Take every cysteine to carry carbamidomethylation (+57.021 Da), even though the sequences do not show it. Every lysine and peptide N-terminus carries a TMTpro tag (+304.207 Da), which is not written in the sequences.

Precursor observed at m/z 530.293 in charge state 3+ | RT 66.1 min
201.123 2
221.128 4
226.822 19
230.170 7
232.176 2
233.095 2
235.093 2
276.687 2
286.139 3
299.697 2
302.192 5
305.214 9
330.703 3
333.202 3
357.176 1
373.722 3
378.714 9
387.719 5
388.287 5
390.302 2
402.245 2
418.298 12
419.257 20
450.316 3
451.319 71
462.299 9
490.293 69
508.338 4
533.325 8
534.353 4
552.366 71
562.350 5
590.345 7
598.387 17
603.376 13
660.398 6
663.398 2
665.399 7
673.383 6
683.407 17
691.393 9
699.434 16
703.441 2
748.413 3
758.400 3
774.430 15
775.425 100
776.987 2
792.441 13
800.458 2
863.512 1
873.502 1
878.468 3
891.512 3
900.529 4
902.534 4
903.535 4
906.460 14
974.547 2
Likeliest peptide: NALGDMMTK
P(correct): 99%
Mods: only the fixed ones
Chemical formula: C55[13C]14H119N13[15N]4O20S2
Theoretical neutral mass: 1587.8610 Da
Matched intensity: 66%
Backbone bonds with an ion: 8 of 8
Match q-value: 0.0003
Source protein: Glycerol-3-phosphate transporter (glpT, Q6ML66)
Measured neutral mass: 1587.857 Da
Order taken from the database: none
Marked peaks:
201.123 2 ?
221.128 4 ?
226.822 19 ?
230.170 7 ?
232.176 2 ?
233.095 2 int(MT)
235.093 2 ?
276.687 2 y2^2
286.139 3 int(LGD)
299.697 2 ?
302.192 5 ?
305.214 9 cleaved tag
330.703 3 ?
333.202 3 y3-18^2
357.176 1 int(ALGD)
373.722 3 ?
378.714 9 ?
387.719 5 ?
388.287 5 ?
390.302 2 ?
402.245 2 ?
418.298 12 ?
419.257 20 b1
450.316 3 ?
451.319 71 y1
462.299 9 a2
490.293 69 b2
508.338 4 ?
533.325 8 ?
534.353 4 y2-18
552.366 71 y2
562.350 5 ?
590.345 7 ?
598.387 17 ?
603.376 13 b3
660.398 6 b4
663.398 2 ?
665.399 7 y3-18
673.383 6 ?
683.407 17 y3
691.393 9 ?
699.434 16 ?
703.441 2 ?
748.413 3 ?
758.400 3 b5-17
774.430 15 ?
775.425 100 b5
776.987 2 ?
792.441 13 ?
800.458 2 ?
863.512 1 ?
873.502 1 ?
878.468 3 a6
891.512 3 ?
900.529 4 ?
902.534 4 ?
903.535 4 ?
906.460 14 b6
974.547 2 ?

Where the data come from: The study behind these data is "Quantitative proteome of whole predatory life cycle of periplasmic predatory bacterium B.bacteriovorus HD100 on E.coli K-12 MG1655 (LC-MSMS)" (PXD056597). The biological material was derived from Bdellovibrio bacteriovorus HD100. Sample conditions: strain: HD100 and K-12 MG1655; material: cell pellet; genotype: wild type; medium: Ca/HEPES buffer. Proteins were cut into peptides with trypsin. Note that the instrument was Orbitrap Fusion Lumos.